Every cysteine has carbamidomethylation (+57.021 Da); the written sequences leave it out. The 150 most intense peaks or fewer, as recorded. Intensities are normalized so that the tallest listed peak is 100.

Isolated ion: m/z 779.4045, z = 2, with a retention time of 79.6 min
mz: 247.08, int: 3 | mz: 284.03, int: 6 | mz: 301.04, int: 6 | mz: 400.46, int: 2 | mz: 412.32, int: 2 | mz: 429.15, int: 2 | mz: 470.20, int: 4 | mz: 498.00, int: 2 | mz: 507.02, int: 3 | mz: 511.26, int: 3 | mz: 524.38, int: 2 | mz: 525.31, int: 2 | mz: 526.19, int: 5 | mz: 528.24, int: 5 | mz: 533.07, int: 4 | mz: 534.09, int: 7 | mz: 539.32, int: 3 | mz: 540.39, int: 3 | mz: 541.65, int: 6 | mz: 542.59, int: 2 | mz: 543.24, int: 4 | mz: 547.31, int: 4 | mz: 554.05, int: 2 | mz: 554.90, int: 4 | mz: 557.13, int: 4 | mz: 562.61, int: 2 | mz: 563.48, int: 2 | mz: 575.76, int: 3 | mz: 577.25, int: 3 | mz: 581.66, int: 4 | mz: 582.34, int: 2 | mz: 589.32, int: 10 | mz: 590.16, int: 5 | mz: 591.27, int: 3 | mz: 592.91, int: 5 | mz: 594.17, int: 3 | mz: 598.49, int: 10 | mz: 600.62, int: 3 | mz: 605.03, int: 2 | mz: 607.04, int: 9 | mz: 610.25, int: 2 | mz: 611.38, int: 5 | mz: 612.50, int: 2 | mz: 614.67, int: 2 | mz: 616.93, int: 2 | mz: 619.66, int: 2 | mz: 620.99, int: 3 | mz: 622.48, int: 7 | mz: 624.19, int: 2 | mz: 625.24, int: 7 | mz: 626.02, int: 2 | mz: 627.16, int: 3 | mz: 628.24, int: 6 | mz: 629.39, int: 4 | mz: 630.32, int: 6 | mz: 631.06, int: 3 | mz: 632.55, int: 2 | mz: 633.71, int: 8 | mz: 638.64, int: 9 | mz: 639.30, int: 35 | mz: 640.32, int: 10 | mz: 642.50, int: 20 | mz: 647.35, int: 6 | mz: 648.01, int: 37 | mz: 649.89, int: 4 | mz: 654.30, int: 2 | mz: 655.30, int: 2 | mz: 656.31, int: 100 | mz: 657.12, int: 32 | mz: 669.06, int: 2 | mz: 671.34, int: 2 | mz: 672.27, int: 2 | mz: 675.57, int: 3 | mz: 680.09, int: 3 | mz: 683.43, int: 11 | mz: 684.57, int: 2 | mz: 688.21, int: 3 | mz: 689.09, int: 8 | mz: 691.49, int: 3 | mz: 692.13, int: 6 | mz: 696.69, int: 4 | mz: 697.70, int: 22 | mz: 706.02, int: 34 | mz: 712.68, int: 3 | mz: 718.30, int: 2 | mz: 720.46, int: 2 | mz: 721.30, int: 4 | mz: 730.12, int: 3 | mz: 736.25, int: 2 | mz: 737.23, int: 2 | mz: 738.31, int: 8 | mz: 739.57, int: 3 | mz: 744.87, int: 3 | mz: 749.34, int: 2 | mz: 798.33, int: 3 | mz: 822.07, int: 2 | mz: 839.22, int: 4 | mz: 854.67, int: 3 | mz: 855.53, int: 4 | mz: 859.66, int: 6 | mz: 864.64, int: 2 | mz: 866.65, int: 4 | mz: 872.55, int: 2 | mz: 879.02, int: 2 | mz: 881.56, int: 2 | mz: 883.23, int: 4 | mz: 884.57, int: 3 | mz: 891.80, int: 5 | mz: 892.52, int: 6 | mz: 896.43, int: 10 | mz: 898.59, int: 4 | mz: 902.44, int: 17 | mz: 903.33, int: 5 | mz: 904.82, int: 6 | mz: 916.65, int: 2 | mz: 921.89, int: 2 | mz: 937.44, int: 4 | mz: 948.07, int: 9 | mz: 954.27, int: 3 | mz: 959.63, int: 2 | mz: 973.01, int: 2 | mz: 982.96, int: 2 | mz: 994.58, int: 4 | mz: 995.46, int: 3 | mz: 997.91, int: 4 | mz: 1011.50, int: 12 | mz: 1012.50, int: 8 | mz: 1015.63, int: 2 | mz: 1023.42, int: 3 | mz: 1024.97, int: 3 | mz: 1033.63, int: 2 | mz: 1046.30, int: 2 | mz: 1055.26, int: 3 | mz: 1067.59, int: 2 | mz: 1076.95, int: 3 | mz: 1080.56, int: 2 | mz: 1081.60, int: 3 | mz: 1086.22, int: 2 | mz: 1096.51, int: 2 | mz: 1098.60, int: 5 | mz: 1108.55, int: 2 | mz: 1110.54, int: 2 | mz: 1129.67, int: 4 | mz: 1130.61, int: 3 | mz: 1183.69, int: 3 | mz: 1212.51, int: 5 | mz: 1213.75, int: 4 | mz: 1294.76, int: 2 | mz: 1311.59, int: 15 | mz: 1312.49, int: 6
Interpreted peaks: 247.08 y(2) | 284.03 b(2)-NH3 | 301.04 b(2) | 429.15 b(3) | 526.19 b(4)-NH3 | 543.24 b(4) | 547.31 y(5) | 607.04 b(10)^2 | 628.24 a(5) | 639.30 b(5)-NH3 | 640.32 b(5)-NH3+i | 656.31 b(5) | 657.12 b(5)+i | 706.02 b(12)^2 | 902.44 y(8) | 903.33 y(8)+i | 1011.50 b(8) | 1012.50 b(8)+i | 1015.63 y(9) | 1080.56 b(9)-H2O | 1098.60 b(9) | 1129.67 y(10) | 1130.61 y(10)+i | 1212.51 b(10) | 1311.59 b(11) | 1312.49 b(11)+i
Sequence: WNQNIKNLSNVVE (confidence 0.99)
PTMs: none
Formula: C68H108N20O22
Explained intensity: 40%
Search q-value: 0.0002
Protein: Probable 26S proteasome regulatory subunit rpn9 (rpn9, Q9US13)
Location: 361-373
Species: Schizosaccharomyces pombe

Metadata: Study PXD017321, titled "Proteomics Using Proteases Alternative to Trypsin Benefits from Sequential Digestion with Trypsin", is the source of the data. Organism: Schizosaccharomyces pombe OY26. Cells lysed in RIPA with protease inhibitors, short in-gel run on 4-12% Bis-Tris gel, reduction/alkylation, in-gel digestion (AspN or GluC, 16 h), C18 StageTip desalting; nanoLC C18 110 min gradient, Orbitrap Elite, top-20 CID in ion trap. The peptides come from proteins digested with Glu-C. Spectra from LTQ Orbitrap Elite, fragmentation method CID. Fragments were measured at unit resolution, so match them within 0.5 m/z.